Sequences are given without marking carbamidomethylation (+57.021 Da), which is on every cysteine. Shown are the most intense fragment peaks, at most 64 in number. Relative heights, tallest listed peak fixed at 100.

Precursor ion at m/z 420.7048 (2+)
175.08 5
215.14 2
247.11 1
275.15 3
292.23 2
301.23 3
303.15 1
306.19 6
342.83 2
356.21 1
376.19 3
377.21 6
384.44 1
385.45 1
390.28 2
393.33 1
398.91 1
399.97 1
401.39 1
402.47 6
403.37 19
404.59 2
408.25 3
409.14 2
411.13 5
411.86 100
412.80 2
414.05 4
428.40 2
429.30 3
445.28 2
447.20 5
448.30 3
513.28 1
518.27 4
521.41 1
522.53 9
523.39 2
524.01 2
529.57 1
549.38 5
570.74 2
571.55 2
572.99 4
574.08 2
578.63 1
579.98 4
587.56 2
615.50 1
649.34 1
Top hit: QYTAAMR
Match confidence: 99%
Modifications: none
Protein: Mitochondrial RNA binding complex 1 subunit domain-containing protein (Tb07.29K4.480, Q57VS6)
Protein positions: 214-220
Protein's organism: Trypanosoma brucei
Stretches of unproven order: Q1-Y2, T3-A4
Fragment ions:
| m/z | ion |
|---|---|
| 175.08 | y1 |
| 292.23 | b2 |
| 306.19 | y2 |
| 376.19 | b3-NH3 |
| 377.21 | y3 |
| 411.86 | p-H2O++ |
| 447.20 | b4-NH3 |
| 518.27 | b5-NH3 |
| 549.38 | y5 |

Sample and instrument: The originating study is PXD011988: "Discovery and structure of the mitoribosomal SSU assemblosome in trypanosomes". The material is from Trypanosoma brucei brucei TREU927. Experimental condition: strain: TREU927; material: affinity-purified mitoribosomal small subunit assembly intermediate. Digested with trypsin. Run on LTQ Orbitrap Elite. MS2 resolution: low (0.5 m/z tolerance).